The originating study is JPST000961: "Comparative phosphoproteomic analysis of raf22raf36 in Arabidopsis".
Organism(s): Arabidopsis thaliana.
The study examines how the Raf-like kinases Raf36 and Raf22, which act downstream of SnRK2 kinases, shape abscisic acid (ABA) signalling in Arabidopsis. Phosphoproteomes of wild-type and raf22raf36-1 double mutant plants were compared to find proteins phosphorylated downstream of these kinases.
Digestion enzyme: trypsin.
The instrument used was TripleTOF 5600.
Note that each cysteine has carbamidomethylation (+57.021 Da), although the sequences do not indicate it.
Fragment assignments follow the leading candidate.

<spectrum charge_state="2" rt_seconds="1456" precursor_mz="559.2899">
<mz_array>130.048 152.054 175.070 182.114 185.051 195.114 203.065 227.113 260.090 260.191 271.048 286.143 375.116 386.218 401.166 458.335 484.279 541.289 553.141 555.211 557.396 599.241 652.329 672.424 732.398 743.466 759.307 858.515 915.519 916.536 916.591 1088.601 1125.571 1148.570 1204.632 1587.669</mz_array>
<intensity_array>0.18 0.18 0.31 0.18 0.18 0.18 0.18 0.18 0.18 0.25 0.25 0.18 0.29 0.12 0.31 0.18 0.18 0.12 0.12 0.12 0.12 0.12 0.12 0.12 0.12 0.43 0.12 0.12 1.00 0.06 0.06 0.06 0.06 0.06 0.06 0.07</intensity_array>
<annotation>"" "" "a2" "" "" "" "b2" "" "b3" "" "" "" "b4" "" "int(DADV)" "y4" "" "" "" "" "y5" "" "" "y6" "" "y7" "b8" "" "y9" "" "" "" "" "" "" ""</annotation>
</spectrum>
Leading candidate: DSGDADVVVLK (99%)
PTMs: none; Chemical formula: C47H80N12O19; Calculated monoisotopic mass: 1116.5663 Da; Precursor mass error: -0.9 ppm; Bond coverage: 7 of 10; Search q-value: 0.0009; Precursor neutral mass: 1116.565 Da; Residues whose order the peaks leave open: D1-S2, V9-K11